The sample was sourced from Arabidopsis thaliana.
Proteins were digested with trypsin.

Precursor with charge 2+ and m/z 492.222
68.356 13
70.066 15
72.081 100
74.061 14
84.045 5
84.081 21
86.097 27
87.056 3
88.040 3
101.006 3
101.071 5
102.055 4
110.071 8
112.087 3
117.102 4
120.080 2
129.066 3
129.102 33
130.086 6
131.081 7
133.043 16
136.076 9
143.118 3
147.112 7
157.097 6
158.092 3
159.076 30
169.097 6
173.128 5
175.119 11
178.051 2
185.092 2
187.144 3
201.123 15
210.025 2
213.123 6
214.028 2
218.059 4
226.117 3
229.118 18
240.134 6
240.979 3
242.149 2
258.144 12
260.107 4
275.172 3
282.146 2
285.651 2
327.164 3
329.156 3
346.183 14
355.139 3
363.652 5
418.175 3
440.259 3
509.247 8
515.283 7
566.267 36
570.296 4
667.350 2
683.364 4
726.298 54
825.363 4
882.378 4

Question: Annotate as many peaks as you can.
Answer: y1 +R (175.119) | y3 +GN (346.183) | y4 +Y (509.247) | y5 +G (566.267) | y6 +C(+57.02) (726.298) | y6(2+) (363.652) | y7 +V (825.363) | b2 +TG (159.076) | b3 +V (258.144) | b4 +C(+57.02) (418.175) | y1-NH3 (158.092) | y3-NH3 (329.156) | y6-NH3(2+) (355.139) | b3-H2O (240.134) | a1 (74.061) | a2 (131.081) | internal GV-CO (129.102) | internal GV (157.097) | internal C(+57.02)G (218.059) | internal VC(+57.02) (260.107) | immonium V (72.081) | immonium N (87.056) | immonium R-NH3 (112.087) | immonium C(cam) (133.043) | immonium Y (136.076)

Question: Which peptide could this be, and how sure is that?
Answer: TGVC(+57.02)GYGNR (confidence 0.99)

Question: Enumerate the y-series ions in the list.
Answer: y1, y3, y4, y5, y6 and y7.

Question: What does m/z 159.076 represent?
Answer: Identity of m/z 159.076: b2 - the first 2 residues (TG), charge 1+.

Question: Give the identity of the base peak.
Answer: The peak at m/z 72.081 is immonium V: the immonium ion of valine.